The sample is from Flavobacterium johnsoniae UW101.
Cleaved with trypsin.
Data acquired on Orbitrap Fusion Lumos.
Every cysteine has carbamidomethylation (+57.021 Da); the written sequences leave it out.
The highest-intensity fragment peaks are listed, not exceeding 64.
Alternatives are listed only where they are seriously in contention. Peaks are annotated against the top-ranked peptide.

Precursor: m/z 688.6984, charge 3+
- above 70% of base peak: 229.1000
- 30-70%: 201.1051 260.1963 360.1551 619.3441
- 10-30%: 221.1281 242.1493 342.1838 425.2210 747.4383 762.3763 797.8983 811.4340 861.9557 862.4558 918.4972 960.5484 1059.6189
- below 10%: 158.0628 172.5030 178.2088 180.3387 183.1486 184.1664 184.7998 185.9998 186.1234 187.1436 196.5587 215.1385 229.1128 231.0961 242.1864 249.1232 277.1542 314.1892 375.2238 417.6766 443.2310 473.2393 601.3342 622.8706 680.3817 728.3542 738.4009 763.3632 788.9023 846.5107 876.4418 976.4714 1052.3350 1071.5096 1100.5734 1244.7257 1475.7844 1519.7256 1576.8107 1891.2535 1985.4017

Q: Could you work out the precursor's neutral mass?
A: 2063.073 Da, obtained as 3 × (m/z − 1.00728).

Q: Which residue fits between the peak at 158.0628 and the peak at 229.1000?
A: The spacing of 71.0372 matches alanine (A), whose residue mass is 71.0371.

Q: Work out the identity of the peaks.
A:
ion	m/z
y2 +IK	260.1963
y3 +D	375.2238
y5 +PF	619.3441
y6 +K	747.4383
y7 +V	846.5107
y8 +N	960.5484
y9 +V	1059.6189
y11 +GK	1244.7257
y11++	622.8706
y12++ +D	680.3817
y14++ +FD	811.4340
y15++ +T	861.9557
y16++ +L	918.4972
b1 +[+26.0157]-M	158.0628
b2 +A	229.1000
b3 +L	342.1838
b4 +T	443.2310
y2-H2O	242.1864
y5-H2O	601.3342
b4-H2O	425.2210
a2	201.1051
a3	314.1892
int GK	186.1234
int LT-CO	187.1436
int LT	215.1385
int TF-CO	221.1281
int TF	249.1232
int PFD	360.1551
int PFDI	473.2393
y15++ M+1	862.4558

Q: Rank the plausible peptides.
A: [+26.0157]-MALTFDDGKVNVKPFDIK
Reliability: fairly confident, 90%
Runners-up: -